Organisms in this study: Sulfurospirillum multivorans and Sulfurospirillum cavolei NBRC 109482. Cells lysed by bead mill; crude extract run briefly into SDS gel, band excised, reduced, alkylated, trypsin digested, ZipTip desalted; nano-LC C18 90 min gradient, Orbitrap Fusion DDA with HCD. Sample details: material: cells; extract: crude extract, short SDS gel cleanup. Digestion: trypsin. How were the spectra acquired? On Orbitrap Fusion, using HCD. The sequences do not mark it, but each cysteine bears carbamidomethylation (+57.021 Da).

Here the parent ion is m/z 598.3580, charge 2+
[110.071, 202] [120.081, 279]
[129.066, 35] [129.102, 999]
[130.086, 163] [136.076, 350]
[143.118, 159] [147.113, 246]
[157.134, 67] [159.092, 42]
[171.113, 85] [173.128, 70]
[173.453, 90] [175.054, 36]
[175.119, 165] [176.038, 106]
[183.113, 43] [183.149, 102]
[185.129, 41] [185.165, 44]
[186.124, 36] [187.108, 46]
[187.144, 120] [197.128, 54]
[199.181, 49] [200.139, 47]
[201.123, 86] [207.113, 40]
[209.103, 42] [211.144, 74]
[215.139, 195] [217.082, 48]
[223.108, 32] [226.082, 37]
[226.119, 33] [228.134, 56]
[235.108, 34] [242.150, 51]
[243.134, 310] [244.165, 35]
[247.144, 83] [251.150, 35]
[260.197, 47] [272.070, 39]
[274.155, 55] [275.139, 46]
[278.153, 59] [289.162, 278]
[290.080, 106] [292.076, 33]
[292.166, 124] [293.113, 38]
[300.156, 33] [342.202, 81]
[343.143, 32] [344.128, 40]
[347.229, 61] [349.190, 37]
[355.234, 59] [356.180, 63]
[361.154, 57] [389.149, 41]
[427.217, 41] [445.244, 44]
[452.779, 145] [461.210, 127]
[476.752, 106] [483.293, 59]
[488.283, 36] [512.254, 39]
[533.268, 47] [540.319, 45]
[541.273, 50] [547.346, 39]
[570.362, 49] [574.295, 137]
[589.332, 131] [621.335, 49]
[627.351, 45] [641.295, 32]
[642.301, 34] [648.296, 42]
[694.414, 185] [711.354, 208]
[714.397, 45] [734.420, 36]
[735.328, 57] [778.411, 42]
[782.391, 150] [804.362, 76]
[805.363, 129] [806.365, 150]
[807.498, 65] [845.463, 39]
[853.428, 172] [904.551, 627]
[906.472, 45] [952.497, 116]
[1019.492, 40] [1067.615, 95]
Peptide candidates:
- KYPIFSISIK (confidence 99%)
Modifications: none
Elemental formula: C59H94N12O14
Error: +0.2 ppm
Intensity explained: 37%
Bonds covered: 8 of 9
What each peak is: 147.11 -> y1, 260.20 -> y2, 347.23 -> y3, 547.35 -> y5, 694.41 -> y6, 807.50 -> y7, 904.55 -> y8, 452.78 -> y8^2+, 1067.62 -> y9, 292.17 -> b2, 129.10 -> y1-H2O, 130.09 -> y1-NH3, 274.16 -> b2-H2O, 275.14 -> b2-NH3, 445.24 -> PIFS internal, 120.08 -> immonium F, 136.08 -> immonium Y